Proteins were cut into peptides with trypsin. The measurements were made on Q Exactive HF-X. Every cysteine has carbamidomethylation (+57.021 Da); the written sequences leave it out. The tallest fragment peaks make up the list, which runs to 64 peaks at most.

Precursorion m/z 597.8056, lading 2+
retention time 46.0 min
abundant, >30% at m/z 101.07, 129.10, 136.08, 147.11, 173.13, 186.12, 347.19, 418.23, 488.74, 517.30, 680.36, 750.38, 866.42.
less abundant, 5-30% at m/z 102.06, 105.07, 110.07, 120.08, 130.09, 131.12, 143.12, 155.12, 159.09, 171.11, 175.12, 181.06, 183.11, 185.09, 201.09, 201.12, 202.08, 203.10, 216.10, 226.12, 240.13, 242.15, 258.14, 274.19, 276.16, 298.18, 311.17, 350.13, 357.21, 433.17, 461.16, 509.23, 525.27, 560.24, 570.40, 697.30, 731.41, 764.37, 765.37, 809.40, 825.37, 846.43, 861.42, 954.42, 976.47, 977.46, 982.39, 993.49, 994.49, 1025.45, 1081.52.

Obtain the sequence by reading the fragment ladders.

At charge 2+, a precursor m/z of 597.8056 gives a neutral mass of 1193.597 Da.

y ladder as read from the C-terminus, with water plus a proton (19.018) as the base:
y1 147.11: +128.09 = K
y2 276.16: +129.05 = E
y3 347.19: +71.03 = A
y4 418.23: +71.04 = A
y5 517.30: +99.07 = V
y6 680.36: +163.06 = Y
y7 809.40: +129.04 = E
y8 866.42: +57.02 = G
y9 994.49: +128.07 = Q
y10 1081.52: +87.03 = S
Spacing between the final y ion and MH+: 113.08 = L/I

The assignment is LSQGEYVAAEK, and calculation gives its mass as 1193.593 Da. Telling L from I takes more than these masses.

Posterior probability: 99%
Peaks accounted for: 101.07 (imm(Q)), 102.06 (imm(E)), 129.10 (y1-H2O), 130.09 (y1-NH3), 136.08 (imm(Y)), 143.12 (VA-CO internal), 147.11 (y1), 171.11 (VA internal), 173.13 (a2), 183.11 (b2-H2O), 201.09 (AE internal), 201.12 (b2), 216.10 (SQ internal), 242.15 (VAA internal), 258.14 (y2-H2O), 276.16 (y2), 311.17 (b3-H2O), 347.19 (y3), 350.13 (GEY internal), 418.23 (y4), 488.74 (y9-H2O^2+), 517.30 (y5), 680.36 (y6), 809.40 (y7), 866.42 (y8), 976.47 (y9-H2O), 977.46 (y9-NH3), 994.49 (y9), 1081.52 (y10)